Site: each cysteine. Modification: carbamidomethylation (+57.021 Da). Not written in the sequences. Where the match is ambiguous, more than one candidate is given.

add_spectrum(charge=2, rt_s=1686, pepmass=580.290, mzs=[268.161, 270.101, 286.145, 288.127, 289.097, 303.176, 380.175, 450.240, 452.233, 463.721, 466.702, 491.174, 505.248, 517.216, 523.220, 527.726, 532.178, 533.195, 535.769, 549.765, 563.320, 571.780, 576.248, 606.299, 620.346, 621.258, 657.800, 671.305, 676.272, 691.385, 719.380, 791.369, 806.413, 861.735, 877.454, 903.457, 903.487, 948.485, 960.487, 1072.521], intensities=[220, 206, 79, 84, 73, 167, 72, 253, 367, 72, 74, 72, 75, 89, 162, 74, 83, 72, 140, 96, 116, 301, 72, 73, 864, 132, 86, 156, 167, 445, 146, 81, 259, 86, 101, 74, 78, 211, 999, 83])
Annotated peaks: y3-NH3 (286.145), y3 (303.176), y4 (450.240), y9++ (452.233), b6-NH3 (523.220), y11-H2O++ (535.769), y5 (563.320), p-NH3++ (571.780), y6 (620.346), y7 (691.385), y8 (806.413), y9 (903.457), y10 (960.487)
Leading candidate: AQGPDAGIFGAR (almost certain)
Modifications: none
Formula: C50H78N16O16
Calculated mass: 1158.5782 Da
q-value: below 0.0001
Measured neutral mass: 1158.565 Da
Order not shown by the fragments: A1-Q2, G10-R12

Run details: Proteolytic enzyme: trypsin.